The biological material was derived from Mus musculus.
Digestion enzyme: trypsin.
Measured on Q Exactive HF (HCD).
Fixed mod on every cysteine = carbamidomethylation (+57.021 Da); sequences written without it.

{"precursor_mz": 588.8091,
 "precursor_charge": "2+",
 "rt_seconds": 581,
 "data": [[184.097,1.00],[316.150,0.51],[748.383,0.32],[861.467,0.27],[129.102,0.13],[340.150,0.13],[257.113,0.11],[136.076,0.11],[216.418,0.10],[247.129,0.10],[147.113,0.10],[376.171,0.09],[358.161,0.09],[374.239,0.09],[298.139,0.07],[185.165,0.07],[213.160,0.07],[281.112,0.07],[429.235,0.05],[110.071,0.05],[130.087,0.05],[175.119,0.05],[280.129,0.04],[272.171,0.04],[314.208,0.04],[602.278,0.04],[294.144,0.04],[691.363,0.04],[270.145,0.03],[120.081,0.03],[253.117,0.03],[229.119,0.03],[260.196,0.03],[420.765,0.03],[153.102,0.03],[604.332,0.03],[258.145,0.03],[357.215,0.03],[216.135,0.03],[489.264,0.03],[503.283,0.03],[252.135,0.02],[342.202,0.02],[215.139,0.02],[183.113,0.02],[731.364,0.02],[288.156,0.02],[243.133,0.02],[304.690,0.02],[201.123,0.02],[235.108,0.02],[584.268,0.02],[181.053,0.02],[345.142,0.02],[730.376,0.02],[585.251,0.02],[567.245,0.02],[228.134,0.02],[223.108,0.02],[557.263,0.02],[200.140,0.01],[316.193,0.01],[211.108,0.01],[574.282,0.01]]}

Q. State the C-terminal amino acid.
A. Lysine [K].

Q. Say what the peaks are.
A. 129.102 (y1-H2O) | 130.087 (y1-NH3) | 147.113 (y1) | 258.145 (int(IGS)) | 260.196 (y2) | 288.156 (a2) | 298.139 (b2-H2O) | 316.150 (b2) | 345.142 (int(TEN)) | 357.215 (y3-NH3) | 374.239 (y3) | 429.235 (b3) | 503.283 (y4) | 604.332 (y5) | 691.363 (y6) | 730.376 (y7-H2O) | 748.383 (y7) | 861.467 (y8)

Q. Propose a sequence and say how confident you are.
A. {"SK[Succinyl]IGSTENLK": "99%"}

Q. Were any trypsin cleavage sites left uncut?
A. Count: 0.

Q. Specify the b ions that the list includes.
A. b2 and b3.

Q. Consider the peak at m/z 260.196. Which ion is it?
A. The peak at m/z 260.196 belongs to y2, i.e. the last 2 residues (LK), charge 1+.